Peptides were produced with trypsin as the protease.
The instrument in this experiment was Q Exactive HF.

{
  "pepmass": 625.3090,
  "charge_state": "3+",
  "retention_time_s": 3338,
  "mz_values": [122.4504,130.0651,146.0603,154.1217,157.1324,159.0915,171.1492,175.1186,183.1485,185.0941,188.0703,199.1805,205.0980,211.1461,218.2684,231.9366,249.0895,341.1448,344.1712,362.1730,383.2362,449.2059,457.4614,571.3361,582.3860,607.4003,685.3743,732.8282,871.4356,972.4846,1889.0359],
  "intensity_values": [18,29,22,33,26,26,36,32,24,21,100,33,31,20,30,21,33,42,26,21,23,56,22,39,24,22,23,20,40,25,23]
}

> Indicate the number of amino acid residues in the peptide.
The peptide is 16 residues long.

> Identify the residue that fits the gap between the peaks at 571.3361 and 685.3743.
The residue matching the gap of 114.0382 is asparagine (N), residue mass 114.0429.

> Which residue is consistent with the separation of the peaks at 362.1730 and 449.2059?
Here the gap is 87.0329, a match for serine (S) with its residue mass of 87.0320.

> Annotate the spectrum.
159.0915 [imm. W]; 175.1186 [y1]; 249.0895 [b2]; 341.1448 [PQD internal]; 344.1712 [y2-NH3]; 362.1730 [b3]; 449.2059 [b4]; 571.3361 [y4]; 685.3743 [y5]; 871.4356 [y7]; 972.4846 [y8]

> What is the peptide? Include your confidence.
TM[Oxidation]LSPQDLTGENPLWR [0.99]

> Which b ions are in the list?
b2, b3 and b4.

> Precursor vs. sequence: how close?
theoretical_mz=625.3086; error=+0.6 ppm.